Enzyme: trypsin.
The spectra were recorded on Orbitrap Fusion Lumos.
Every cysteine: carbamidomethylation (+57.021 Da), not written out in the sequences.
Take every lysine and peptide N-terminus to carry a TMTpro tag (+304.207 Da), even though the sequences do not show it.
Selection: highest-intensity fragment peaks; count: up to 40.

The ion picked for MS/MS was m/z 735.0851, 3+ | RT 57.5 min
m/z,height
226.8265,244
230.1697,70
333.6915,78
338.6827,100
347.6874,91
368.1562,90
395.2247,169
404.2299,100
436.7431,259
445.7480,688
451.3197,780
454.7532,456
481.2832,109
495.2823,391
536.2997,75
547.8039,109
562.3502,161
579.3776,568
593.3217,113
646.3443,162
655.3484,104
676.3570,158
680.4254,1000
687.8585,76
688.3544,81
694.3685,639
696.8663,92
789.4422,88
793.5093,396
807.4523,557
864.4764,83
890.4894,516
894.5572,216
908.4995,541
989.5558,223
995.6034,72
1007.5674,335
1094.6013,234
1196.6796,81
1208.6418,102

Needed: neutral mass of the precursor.
Using (m/z − 1.00728) × 3, the mass is 2202.233 Da.

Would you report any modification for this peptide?
No, there is none to report.

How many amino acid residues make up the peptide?
16 amino acid residues.

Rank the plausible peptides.
SGSGTLTVSNTTLTQK [99%]

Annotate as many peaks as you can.
y3 680.43
y1 451.32
b5 694.37
y2 579.38
b6 807.45
b7 908.50
b7-18 890.49
y4 793.51
b8 1007.57
b9 1094.60
b8-18 989.56
y5 894.56
y2-17 562.35
b5-18 676.36
b4 593.32
b10 1208.64
b6-18 789.44
y8 1196.68
b3 536.30
y6 995.60